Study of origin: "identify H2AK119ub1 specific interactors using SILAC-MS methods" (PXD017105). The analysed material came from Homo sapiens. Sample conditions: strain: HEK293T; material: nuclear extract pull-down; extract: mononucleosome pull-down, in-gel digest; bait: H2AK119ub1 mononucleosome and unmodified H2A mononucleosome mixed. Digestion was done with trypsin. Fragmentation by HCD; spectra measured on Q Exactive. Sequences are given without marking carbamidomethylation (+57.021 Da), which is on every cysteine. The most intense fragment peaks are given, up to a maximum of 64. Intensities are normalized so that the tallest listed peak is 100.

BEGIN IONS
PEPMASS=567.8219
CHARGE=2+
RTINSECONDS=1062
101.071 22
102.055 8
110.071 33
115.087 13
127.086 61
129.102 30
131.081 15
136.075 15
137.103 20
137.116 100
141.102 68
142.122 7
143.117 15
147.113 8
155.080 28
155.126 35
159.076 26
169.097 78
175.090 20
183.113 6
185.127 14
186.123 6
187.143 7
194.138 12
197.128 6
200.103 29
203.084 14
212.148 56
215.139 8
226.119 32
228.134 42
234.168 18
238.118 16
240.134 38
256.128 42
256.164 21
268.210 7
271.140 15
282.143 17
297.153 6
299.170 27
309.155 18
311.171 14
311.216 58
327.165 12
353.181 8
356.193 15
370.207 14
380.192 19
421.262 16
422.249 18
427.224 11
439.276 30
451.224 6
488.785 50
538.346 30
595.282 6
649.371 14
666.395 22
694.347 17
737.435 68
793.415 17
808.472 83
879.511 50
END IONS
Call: TGPAAAQVQVGK[Label:13C(6)15N(2)] (0.99)
Chemical formula: C42[13C]6H83N13[15N]2O16
Calculated monoisotopic mass: 1133.6284 Da
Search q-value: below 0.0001
From protein: Treacle protein (TCOF1, Q13428)
Residues: 459-470
Order not fixed by the main ion series: T1-G2
Ions assigned: 155.13 [y1], 212.15 [y2], 311.22 [y3], 439.28 [y4], 538.35 [y5], 666.40 [y6], 737.44 [y7], 808.47 [y8], 879.51 [y9], 488.79 [y10^2], 159.08 [b2], 256.13 [b3], 327.17 [b4], 137.12 [y1-H2O], 194.14 [y2-H2O], 421.26 [y4-H2O], 422.25 [y4-NH3], 649.37 [y6-NH3], 238.12 [b3-H2O], 309.16 [b4-H2O], 380.19 [b5-H2O], 451.22 [b6-H2O], 131.08 [a2], 228.13 [a3], 299.17 [a4], 127.09 [internal GP-CO], 141.10 [internal PA-CO], 155.08 [internal GP], 169.10 [internal PA], 200.10 [internal AQ], 226.12 [internal GPA], 240.13 [internal PAA], 271.14 [internal AAQ], 297.15 [internal GPAA], 311.17 [internal PAAA], 356.19 [internal QVQ], 370.21 [internal AAQV], 101.07 [imm(Q)]